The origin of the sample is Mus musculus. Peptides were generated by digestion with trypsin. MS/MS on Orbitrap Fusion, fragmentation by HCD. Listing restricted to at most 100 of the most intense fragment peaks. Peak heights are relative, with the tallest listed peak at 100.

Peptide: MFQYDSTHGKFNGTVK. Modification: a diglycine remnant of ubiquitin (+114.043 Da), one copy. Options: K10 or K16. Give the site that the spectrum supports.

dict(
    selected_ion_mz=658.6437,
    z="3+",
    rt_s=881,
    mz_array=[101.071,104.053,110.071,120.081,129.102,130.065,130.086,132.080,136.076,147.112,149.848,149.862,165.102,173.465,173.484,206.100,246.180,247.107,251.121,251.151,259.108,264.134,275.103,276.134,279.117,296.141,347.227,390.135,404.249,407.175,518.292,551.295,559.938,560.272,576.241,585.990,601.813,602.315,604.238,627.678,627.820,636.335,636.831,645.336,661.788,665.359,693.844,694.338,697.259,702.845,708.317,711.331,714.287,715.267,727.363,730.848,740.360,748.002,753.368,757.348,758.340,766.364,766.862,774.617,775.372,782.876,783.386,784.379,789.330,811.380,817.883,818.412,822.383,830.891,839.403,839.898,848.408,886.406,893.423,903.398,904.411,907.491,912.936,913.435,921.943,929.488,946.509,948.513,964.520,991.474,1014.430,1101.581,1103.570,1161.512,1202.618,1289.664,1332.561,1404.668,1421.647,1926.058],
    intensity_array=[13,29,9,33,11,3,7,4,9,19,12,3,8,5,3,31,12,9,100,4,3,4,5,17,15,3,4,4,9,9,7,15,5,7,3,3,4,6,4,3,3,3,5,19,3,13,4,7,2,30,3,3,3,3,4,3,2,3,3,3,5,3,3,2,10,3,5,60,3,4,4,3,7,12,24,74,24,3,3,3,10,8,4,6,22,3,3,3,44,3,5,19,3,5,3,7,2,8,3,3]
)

MFQYDSTHGK[+114.0429]FNGTVK, modified at K10. The site that agrees with y1 at 147.112, y2 at 246.180 and y6 at 665.359 is K10 and not K16.

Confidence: very strong, 99%
Matched peaks: imm(Q) (101.071) | imm(M) (104.053) | imm(H) (110.071) | imm(F) (120.081) | y1-H2O (129.102) | y1-NH3 (130.086) | imm(Y) (136.076) | y1 (147.112) | y2 (246.180) | a2 (251.121) | internal-FQ (276.134) | b2 (279.117) | y3 (347.227) | y4 (404.249) | b3 (407.175) | y5 (518.292) | y9(2+) (551.295) | y10(2+) (601.813) | y10(2+) 13C (602.315) | y11-H2O(2+) (636.335) | y11(2+) (645.336) | y6 (665.359) | y12-H2O(2+) (693.844) | y12-NH3(2+) (694.338) | y12(2+) (702.845) | y13-H2O(2+) (775.372) | y13(2+) (784.379) | y14-H2O(2+) (839.403) | y14-NH3(2+) (839.898) | y14(2+) (848.408) | y7 (907.491) | y15-H2O(2+) (912.936) | y15-NH3(2+) (913.435) | y15(2+) (921.943) | y8-H2O (946.509) | y8 (964.520) | y9 (1101.581) | y10 (1202.618) | y11 (1289.664) | y12 (1404.668)